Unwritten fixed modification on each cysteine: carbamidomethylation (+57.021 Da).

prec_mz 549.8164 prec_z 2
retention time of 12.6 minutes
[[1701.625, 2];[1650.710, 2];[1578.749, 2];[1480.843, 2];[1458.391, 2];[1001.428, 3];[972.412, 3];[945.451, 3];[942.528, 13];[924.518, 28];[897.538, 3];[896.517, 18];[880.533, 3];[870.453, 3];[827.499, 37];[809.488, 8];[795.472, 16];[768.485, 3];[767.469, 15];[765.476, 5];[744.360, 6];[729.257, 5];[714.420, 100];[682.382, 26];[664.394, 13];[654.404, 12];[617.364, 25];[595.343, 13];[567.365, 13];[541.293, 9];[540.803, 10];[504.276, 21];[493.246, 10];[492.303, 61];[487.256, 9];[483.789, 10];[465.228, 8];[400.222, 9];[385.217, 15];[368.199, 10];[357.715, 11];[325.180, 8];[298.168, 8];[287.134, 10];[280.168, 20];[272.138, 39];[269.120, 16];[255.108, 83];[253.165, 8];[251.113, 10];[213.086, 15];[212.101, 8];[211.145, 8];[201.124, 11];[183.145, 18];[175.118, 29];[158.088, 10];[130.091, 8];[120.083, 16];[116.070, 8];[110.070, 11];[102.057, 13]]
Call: DRLPLSLER
Est. probability: 99%
Modified residues: none
Elemental formula: C47H83N15O15
Calculated monoisotopic mass: 1097.6193 Da
Share of listed intensity explained: 65%
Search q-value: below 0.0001
Precursor neutral mass: 1097.618 Da
Order not shown by the fragments: none
Peak annotations: 175.118: y(1)+, 201.124: internal LS, 211.145: internal LP, 255.108: b(2)-NH3+, 272.138: b(2)+, 287.134: y(2)-NH3+, 357.715: y(6)++, 368.199: b(3)-NH3+, 385.217: b(3)+, 400.222: y(3)-NH3+, 483.789: y(8)-NH3++, 487.256: y(4)-NH3+, 492.303: y(8)++, 504.276: y(4)+, 540.803: p-H2O++, 541.293: p-NH3++, 617.364: y(5)+, 682.382: b(6)+, 714.420: y(6)+, 795.472: b(7)+, 809.488: y(7)-H2O+, 827.499: y(7)+, 896.517: a(8)+, 924.518: b(8)+

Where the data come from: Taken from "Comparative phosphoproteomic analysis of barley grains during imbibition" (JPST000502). Sample conditions: organism: Hordeum vulgare; strain: Golden Promise; material: embryo; extract: phosphopeptide enrichment (HAMMOC, titania). Protein digestion was performed with trypsin. The experiment used TripleTOF 5600 as its mass spectrometer.